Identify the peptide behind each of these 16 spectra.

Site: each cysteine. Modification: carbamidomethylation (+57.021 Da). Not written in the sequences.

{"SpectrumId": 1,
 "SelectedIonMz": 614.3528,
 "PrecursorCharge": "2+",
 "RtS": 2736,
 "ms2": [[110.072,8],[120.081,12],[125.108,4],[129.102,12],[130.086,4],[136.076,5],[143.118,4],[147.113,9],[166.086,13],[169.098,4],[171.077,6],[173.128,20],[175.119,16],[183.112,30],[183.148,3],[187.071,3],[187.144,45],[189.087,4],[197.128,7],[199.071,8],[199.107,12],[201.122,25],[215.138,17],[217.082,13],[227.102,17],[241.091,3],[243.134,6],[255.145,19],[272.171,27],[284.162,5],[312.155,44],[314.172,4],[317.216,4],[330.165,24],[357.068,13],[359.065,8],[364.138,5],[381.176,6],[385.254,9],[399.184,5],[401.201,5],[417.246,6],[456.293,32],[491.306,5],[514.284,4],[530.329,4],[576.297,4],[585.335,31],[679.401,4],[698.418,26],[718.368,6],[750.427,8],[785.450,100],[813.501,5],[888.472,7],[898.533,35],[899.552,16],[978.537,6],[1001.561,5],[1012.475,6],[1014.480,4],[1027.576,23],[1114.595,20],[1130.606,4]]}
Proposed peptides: {"LSEISLEALPR": 0.99}
Mass error: +3.3 ppm
Peak assignments: a2 = 173.13, y1 = 175.12, b2-H2O = 183.11, SE-CO internal = 189.09, SE-H2O internal = 199.07, b2 = 201.12, EI-CO internal = 215.14, SE internal = 217.08, EI internal = 243.13, y2-NH3 = 255.15, y2 = 272.17, y5-H2O^2 = 284.16, b3-H2O = 312.16, LEA internal = 314.17, b3 = 330.17, y3 = 385.25, SLEA internal = 401.20, y4 = 456.29, y5 = 585.34, y6 = 698.42, y7 = 785.45, y8 = 898.53, y9 = 1027.58

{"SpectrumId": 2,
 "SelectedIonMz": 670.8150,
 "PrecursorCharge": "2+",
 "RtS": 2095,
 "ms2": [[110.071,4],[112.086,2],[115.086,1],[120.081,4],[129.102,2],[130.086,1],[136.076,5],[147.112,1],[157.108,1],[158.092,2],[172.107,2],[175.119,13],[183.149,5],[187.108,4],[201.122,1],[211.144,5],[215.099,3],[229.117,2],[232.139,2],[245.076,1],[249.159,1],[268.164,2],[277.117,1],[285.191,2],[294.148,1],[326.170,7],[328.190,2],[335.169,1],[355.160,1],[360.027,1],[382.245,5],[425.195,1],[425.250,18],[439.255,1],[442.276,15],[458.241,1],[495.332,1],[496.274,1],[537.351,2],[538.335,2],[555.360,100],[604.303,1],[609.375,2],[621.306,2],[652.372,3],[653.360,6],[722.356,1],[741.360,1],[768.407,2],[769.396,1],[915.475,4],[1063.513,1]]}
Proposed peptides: {"DVFEQTPVMM[Oxidation]K": 0.85}
Mass error: +0.2 ppm
Peak assignments: immonium F = 120.08, y1-H2O = 129.10, y1-NH3 = 130.09, y1 = 147.11, a2 = 187.11, b2 = 215.10, y2-NH3 = 277.12, y2 = 294.15, y10-H2O^2 = 604.30, y5 = 621.31, y6 = 722.36

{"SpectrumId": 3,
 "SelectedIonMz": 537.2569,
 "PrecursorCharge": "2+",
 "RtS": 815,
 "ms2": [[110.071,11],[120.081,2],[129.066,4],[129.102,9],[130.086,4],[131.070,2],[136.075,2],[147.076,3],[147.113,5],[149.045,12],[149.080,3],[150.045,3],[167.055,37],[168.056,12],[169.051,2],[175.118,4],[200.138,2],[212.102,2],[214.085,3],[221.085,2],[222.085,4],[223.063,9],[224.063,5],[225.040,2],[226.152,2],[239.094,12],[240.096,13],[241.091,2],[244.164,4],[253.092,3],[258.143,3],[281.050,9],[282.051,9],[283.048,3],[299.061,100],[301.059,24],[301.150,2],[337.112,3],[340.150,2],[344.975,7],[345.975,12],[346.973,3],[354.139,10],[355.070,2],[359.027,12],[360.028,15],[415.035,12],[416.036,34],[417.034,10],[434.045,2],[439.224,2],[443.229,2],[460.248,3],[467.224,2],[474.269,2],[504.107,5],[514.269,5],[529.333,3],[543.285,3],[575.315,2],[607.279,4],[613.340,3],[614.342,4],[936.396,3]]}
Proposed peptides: {"[Gln->pyro-Glu]-QQNLM[Oxidation]NAQK": 0.90}
Mass error: +2.0 ppm
Peak assignments: y1-H2O = 129.10, y1-NH3 = 130.09, y1 = 147.11, a2 = 212.10, b2-H2O = 222.09, b2 = 240.10, y2-NH3 = 258.14, b3-NH3 = 337.11, b3 = 354.14, a4 = 439.22, y4-NH3 = 443.23, y4 = 460.25, b4 = 467.22, y5-CH4SO = 543.29, y5 = 607.28

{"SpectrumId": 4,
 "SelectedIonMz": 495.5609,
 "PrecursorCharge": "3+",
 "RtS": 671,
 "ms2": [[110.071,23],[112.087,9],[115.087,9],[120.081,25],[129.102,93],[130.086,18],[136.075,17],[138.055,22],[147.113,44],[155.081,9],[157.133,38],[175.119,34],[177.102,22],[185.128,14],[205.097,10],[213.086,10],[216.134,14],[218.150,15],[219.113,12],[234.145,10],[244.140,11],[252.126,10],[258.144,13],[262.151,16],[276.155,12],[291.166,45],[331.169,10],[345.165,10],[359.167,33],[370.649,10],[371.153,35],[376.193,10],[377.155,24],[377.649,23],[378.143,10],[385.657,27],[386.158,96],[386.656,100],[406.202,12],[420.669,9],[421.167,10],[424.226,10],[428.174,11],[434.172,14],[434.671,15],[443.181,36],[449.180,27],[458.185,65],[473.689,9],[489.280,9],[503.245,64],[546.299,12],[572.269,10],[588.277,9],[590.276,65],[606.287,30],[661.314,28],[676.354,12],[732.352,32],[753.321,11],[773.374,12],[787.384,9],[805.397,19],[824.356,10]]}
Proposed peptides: {"SKGFEGM[Oxidation]AASPDGSK": 0.99}
Mass error: -0.3 ppm
Peak assignments: immonium F = 120.08, y1-H2O = 129.10, y1-NH3 = 130.09, y1 = 147.11, b2 = 216.13, y2 = 234.15, y5^2 = 252.13, y3 = 291.17, ASPD internal = 371.15, y5 = 503.25, y6-H2O = 572.27, b6-H2O = 588.28, y6 = 590.28, b6 = 606.29, y7 = 661.31, y8 = 732.35, b7 = 753.32, b8 = 824.36

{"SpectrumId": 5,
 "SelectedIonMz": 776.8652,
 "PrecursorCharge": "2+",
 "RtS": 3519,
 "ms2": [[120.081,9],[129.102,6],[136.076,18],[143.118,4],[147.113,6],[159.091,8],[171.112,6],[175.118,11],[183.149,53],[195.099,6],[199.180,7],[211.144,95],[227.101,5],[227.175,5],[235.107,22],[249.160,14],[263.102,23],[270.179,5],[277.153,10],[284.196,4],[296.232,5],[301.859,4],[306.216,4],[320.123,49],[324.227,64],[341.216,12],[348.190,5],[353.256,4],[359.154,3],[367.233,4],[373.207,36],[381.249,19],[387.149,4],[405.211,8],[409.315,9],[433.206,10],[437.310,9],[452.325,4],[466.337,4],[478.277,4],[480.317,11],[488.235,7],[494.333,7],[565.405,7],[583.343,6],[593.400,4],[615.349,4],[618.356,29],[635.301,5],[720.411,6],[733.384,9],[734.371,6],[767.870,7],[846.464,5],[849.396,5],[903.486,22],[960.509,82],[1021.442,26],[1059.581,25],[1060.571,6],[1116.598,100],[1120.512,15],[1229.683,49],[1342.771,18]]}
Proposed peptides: {"DFGLVGDDVFDPEK": 0.99}
Mass error: +4.2 ppm
Peak assignments: immonium F = 120.08, y1-H2O = 129.10, y1 = 147.11, a2 = 235.11, b2 = 263.10, GLV internal = 270.18, b3 = 320.12, y3 = 373.21, VGDD internal = 387.15, a4 = 405.21, b4 = 433.21, y4 = 488.24, y5 = 635.30, y6 = 734.37, y7 = 849.40, y9 = 1021.44, y10 = 1120.51

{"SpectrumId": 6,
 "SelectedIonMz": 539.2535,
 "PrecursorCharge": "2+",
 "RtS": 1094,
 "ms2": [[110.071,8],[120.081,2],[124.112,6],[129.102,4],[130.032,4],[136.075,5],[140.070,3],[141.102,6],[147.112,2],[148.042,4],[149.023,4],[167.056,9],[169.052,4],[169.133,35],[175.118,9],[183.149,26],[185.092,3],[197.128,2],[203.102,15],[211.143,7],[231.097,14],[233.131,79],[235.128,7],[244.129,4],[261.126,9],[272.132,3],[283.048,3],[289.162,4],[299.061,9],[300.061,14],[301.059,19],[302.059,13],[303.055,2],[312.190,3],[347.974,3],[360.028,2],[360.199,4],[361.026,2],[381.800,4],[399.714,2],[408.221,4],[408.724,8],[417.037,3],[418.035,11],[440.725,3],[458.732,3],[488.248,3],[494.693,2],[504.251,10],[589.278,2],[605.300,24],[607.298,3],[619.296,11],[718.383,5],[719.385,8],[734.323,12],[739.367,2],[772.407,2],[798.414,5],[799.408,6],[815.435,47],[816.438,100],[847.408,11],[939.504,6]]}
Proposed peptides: {"TELDMQAGGR": 0.90}
Mass error: +0.4 ppm
Peak assignments: y1 = 175.12, a2 = 203.10, b2 = 231.10, y3-NH3 = 272.13, y3 = 289.16, y4 = 360.20, y6 = 619.30, y7 = 734.32, y8 = 847.41

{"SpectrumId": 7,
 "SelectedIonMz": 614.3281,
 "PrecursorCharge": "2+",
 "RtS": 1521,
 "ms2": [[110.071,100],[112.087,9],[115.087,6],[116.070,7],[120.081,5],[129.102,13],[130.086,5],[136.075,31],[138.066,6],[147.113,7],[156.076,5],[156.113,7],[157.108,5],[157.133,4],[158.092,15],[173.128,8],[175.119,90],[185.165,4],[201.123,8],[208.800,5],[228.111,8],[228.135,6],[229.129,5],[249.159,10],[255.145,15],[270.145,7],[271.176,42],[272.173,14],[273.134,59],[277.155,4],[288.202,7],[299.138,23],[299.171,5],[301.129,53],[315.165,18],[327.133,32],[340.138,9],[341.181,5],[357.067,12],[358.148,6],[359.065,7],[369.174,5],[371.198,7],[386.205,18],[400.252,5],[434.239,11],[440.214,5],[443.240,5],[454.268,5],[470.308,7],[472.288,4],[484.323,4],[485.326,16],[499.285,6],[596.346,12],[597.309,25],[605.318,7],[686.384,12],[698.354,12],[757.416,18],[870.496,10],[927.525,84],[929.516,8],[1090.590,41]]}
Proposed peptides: {"HYGLASEVVPR": 0.99}
Mass error: +0.7 ppm
Peak assignments: immonium H = 110.07, immonium R-NH3 = 112.09, immonium Y = 136.08, y1-H2O = 157.11, y1-NH3 = 158.09, y1 = 175.12, y2-NH3 = 255.15, y2 = 272.17, a2 = 273.13, b2 = 301.13, b3-H2O = 340.14, b3 = 358.15, y4 = 470.31, precursor-H2O^2 = 605.32, y6 = 686.38, y7 = 757.42, y8 = 870.50, y9 = 927.53, y10 = 1090.59

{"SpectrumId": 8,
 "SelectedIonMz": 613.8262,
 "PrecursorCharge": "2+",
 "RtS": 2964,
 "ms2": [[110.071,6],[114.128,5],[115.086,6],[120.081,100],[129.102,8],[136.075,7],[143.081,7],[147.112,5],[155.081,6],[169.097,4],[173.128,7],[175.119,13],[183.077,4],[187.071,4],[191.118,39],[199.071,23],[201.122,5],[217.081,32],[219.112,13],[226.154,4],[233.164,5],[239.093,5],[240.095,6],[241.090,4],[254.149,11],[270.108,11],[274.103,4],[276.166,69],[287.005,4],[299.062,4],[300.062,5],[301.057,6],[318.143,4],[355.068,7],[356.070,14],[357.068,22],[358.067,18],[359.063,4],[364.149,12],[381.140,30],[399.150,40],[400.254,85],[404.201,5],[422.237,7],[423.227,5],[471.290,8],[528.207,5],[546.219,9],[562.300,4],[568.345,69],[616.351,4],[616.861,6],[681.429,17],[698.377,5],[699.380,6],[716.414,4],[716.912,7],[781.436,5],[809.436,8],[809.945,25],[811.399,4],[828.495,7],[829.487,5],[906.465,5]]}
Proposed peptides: {"[Gln->pyro-Glu]-QASEFLPAPGVK": 0.99}
Mass error: +2.9 ppm
Peak assignments: immonium F = 120.08, y1-H2O = 129.10, y1 = 147.11, a2 = 155.08, PA internal = 169.10, b2 = 183.08, SE-H2O internal = 199.07, SE internal = 217.08, PGV internal = 254.15, b3 = 270.11, y6-NH3^2 = 276.17, SEF internal = 364.15, b4-H2O = 381.14, b4 = 399.15, y4 = 400.25, PAPGV internal = 422.24, y5 = 471.29, b5-H2O = 528.21, b5 = 546.22, y6 = 568.35, y7 = 681.43, y8 = 828.50

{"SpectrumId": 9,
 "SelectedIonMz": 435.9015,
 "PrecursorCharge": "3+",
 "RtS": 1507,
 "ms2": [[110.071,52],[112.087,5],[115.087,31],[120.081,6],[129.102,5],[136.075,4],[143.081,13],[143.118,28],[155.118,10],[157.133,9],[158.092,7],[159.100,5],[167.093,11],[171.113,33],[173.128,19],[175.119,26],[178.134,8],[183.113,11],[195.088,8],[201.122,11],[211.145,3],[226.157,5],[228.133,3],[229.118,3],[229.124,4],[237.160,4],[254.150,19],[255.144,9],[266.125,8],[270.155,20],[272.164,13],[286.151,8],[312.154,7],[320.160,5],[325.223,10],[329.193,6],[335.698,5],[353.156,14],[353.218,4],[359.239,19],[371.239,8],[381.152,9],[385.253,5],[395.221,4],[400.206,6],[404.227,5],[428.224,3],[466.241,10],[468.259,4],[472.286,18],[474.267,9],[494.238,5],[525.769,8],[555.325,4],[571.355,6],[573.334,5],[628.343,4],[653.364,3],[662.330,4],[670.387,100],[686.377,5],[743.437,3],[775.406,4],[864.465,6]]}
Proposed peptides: {"AALDAGHPVDLAR": 0.99}
Mass error: -0.8 ppm
Peak assignments: immonium H = 110.07, immonium R-NH3 = 112.09, a2 = 115.09, b2 = 143.08, y1-NH3 = 158.09, GH-CO internal = 167.09, y1 = 175.12, GH internal = 195.09, LD-CO internal = 201.12, LD internal = 229.12, y4-NH3^2 = 229.12, AGH internal = 266.13, PVD internal = 312.15, y6^2 = 335.70, y3 = 359.24, DAGH internal = 381.15, y7-H2O^2 = 395.22, y7^2 = 404.23, y9^2 = 468.26, y4 = 474.27, y10^2 = 525.77, y5-H2O = 555.33, y5 = 573.33, y6-NH3 = 653.36, y6 = 670.39, y8 = 864.47

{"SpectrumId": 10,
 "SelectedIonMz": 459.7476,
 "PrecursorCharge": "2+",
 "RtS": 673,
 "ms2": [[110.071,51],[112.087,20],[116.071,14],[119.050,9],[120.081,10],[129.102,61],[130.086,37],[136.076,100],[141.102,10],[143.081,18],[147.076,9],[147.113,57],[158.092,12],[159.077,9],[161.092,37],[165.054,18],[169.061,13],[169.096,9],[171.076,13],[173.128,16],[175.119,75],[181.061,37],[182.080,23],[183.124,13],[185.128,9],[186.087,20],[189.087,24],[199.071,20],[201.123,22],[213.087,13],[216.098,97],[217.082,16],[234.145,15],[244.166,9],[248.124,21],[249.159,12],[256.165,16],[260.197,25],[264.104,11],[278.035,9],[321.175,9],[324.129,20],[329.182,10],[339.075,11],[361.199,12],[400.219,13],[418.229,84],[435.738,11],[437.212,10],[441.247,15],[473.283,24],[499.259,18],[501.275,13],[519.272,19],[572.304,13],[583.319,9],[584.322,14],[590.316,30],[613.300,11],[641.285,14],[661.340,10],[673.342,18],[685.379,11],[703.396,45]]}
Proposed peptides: {"SQLATPSSK": 0.99}
Mass error: -1.3 ppm
Peak assignments: y1-H2O = 129.10, y1-NH3 = 130.09, y1 = 147.11, b2-NH3 = 199.07, b2 = 216.10, y2 = 234.15, y3 = 321.18, b3 = 329.18, b4 = 400.22, y4 = 418.23, y5 = 519.27, y6-H2O = 572.30, y6 = 590.32, y7 = 703.40

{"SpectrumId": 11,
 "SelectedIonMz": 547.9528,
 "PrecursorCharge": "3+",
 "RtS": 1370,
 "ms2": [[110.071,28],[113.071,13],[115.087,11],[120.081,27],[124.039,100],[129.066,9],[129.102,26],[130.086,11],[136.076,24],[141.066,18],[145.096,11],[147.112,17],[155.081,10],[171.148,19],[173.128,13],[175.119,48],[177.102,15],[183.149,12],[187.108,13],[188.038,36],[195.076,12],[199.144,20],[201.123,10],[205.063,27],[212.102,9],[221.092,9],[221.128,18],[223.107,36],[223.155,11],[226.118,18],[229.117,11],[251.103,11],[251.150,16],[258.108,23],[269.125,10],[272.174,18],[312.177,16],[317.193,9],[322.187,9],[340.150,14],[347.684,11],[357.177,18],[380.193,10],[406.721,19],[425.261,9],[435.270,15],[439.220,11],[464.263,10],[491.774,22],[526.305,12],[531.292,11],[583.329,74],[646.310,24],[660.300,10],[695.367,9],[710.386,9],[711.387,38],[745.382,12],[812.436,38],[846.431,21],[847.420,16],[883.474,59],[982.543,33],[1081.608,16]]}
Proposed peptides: {"GM[Oxidation]QEVVVATQGTLHR": 0.99}
Mass error: +3.7 ppm
Peak assignments: immonium H = 110.07, b2-CH4SO = 141.07, y1 = 175.12, b2 = 205.06, b3-CH4SO = 269.13, y2 = 312.18, y6-NH3^2 = 347.68, QEV internal = 357.18, y7^2 = 406.72, y3 = 425.26, y9^2 = 491.77, y4 = 526.31, y5 = 583.33, b6 = 660.30, b7-CH4SO = 695.37, y13-H2O^2 = 710.39, y6 = 711.39, y7 = 812.44, y8 = 883.47, y9 = 982.54, y10 = 1081.61

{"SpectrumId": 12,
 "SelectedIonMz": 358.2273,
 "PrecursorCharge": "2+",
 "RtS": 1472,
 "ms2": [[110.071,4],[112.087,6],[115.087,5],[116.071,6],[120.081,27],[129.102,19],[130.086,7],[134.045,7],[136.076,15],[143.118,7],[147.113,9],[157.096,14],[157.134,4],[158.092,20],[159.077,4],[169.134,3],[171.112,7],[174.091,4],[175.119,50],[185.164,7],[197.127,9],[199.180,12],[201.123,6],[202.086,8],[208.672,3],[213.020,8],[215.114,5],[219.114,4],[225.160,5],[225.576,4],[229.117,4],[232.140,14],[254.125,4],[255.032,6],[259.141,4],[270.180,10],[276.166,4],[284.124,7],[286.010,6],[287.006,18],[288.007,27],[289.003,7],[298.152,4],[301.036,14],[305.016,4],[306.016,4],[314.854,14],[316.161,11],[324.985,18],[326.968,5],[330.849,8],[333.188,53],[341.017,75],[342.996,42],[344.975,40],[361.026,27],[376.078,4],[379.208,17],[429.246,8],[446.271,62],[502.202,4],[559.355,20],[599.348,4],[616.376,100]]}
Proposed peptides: {"VGLLGTR": 0.99}
Mass error: +1.7 ppm
Peak assignments: immonium R-NH3 = 112.09, a2 = 129.10, GL-CO internal = 143.12, b2 = 157.10, y1-NH3 = 158.09, GT internal = 159.08, GL internal = 171.11, y1 = 175.12, y2-NH3 = 259.14, b3 = 270.18, y2 = 276.17, y3-NH3 = 316.16, y3 = 333.19, y4-NH3 = 429.25, y4 = 446.27, y5 = 559.36, y6-NH3 = 599.35, y6 = 616.38

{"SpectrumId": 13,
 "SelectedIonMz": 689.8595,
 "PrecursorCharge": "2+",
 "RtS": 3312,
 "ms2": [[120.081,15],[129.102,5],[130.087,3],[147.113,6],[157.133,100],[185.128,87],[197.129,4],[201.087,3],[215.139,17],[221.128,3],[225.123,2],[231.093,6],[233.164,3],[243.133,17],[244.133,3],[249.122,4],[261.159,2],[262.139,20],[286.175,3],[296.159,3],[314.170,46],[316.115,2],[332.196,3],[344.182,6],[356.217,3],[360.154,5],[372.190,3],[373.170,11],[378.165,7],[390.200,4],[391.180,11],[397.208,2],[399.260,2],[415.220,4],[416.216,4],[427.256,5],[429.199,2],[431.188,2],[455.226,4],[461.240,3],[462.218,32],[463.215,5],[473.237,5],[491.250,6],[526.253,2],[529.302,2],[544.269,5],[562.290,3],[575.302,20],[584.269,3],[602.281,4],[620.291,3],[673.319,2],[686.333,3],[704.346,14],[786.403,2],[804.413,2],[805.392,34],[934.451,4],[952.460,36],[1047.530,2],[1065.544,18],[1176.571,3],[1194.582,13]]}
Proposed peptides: {"ALELFTEIAEDK": 0.99}
Mass error: +1.2 ppm
Peak assignments: immonium F = 120.08, y1-H2O = 129.10, y1-NH3 = 130.09, y1 = 147.11, a2 = 157.13, b2 = 185.13, AE internal = 201.09, LE-CO internal = 215.14, FT-CO internal = 221.13, LE-H2O internal = 225.12, LF-CO internal = 233.16, LE internal = 243.13, FT internal = 249.12, LF internal = 261.16, y2 = 262.14, a3 = 286.18, b3-H2O = 296.16, b3 = 314.17, AED internal = 316.12, TEI internal = 344.18, LEL internal = 356.22, FTE-H2O internal = 360.15, ELF-H2O internal = 372.19, y3-H2O = 373.17, FTE internal = 378.17, ELF internal = 390.20, y3 = 391.18, a4 = 399.26, TEIA internal = 415.22, b4 = 427.26, IAED internal = 429.20, y4 = 462.22, ELFT internal = 491.25, y5 = 575.30, y6-H2O = 686.33, y6 = 704.35, b7-H2O = 786.40, b7 = 804.41, y7 = 805.39, y8-H2O = 934.45, y8 = 952.46, y9-H2O = 1047.53, y9 = 1065.54, y10-H2O = 1176.57, y10 = 1194.58

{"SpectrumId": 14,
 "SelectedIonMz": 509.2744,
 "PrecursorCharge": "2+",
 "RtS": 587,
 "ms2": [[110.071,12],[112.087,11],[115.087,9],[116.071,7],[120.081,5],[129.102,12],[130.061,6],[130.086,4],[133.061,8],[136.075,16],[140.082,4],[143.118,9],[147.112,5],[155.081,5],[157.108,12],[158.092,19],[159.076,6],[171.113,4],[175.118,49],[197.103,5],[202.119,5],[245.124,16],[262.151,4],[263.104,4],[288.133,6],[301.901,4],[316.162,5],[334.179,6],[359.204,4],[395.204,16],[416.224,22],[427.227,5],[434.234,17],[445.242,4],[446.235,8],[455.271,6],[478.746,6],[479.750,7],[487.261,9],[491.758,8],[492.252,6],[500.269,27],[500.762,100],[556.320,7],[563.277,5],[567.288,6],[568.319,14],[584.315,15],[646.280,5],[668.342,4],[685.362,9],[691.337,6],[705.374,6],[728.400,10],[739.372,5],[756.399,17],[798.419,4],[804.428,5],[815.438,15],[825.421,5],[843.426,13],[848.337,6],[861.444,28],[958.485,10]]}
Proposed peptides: {"RGLQETASR": 0.99}
Mass error: -2.0 ppm
Peak assignments: immonium R-NH3 = 112.09, GL-CO internal = 143.12, y1-H2O = 157.11, y1-NH3 = 158.09, AS internal = 159.08, GL internal = 171.11, y1 = 175.12, b2-NH3 = 197.10, y2-NH3 = 245.12, y2 = 262.15, y3-NH3 = 316.16, b6-H2O^2 = 334.18, y4-H2O = 416.22, y4 = 434.23, b4 = 455.27, precursor-H2O^2 = 500.27, precursor-NH3^2 = 500.76, a5 = 556.32, y5 = 563.28, b5-NH3 = 567.29, b5 = 584.32, b6-NH3 = 668.34, b6 = 685.36, y6 = 691.34, a7 = 728.40, b7-NH3 = 739.37, b7 = 756.40, a8 = 815.44, b8-H2O = 825.42, b8 = 843.43, y8 = 861.44

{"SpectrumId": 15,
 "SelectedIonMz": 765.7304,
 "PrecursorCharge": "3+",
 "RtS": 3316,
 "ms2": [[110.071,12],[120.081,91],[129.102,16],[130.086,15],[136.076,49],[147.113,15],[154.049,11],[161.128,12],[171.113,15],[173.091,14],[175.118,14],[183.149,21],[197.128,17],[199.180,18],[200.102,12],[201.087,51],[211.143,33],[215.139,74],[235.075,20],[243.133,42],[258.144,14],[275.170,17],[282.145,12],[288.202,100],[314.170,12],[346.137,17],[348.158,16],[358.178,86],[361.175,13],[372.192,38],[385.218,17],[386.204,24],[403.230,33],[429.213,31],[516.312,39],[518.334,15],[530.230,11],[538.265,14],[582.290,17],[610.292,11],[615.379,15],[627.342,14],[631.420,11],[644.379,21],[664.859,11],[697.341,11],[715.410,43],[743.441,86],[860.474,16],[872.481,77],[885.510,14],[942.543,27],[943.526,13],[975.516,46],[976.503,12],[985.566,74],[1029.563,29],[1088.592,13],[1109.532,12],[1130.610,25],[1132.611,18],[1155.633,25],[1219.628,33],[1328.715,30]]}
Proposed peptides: {"ELFGYPLM[Oxidation]PTTSGGLAQIQQK": 0.99}
Mass error: +3.4 ppm
Peak assignments: immonium F = 120.08, y1-H2O = 129.10, y1-NH3 = 130.09, immonium Y = 136.08, y1 = 147.11, a2 = 215.14, b2 = 243.13, y2-NH3 = 258.14, y2 = 275.17, PLM[Oxidation] internal = 358.18, b3-H2O = 372.19, y3-H2O = 385.22, y3-NH3 = 386.20, y3 = 403.23, b4-H2O = 429.21, y4 = 516.31, a5 = 582.29, b5 = 610.29, y5-NH3 = 627.34, y5 = 644.38, y13^2 = 664.86, y6 = 715.41, y8 = 885.51, y9 = 942.54, y10 = 1029.56, y11 = 1130.61, y13 = 1328.72

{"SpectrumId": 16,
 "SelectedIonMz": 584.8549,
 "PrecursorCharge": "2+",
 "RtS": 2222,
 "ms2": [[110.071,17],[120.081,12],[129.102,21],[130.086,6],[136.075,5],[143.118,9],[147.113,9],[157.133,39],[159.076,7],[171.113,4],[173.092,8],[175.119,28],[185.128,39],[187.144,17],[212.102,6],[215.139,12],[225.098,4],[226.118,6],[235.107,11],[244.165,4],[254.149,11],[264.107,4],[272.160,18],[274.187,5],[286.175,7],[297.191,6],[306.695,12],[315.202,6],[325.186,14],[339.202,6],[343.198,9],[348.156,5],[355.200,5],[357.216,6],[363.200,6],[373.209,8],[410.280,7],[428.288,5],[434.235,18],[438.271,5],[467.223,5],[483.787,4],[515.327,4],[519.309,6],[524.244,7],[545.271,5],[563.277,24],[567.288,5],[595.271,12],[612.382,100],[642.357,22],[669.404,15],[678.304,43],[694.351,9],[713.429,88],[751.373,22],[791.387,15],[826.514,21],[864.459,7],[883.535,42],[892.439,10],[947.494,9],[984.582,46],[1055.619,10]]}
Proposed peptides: {"LATGITPQLVR": 0.99}
Mass error: -2.0 ppm
Peak assignments: GI-CO internal = 143.12, a2 = 157.13, TG internal = 159.08, GI internal = 171.11, AT internal = 173.09, y1 = 175.12, b2 = 185.13, IT-CO internal = 187.14, IT internal = 215.14, PQ internal = 226.12, TGI-H2O internal = 254.15, TGI internal = 272.16, y2 = 274.19, b3 = 286.18, y5^2 = 306.70, a4 = 315.20, b4-H2O = 325.19, PQL internal = 339.20, b4 = 343.20, y6^2 = 357.22, TGIT internal = 373.21, b5-H2O = 438.27, y9-H2O^2 = 483.79, y4 = 515.33, y10-H2O^2 = 519.31, y5 = 612.38, y6 = 713.43, y7 = 826.51, y8 = 883.54, y9 = 984.58, y10 = 1055.62

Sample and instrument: Protein digestion was performed with trypsin. Mass spectrometer: Q Exactive. Fragmentation method: HCD.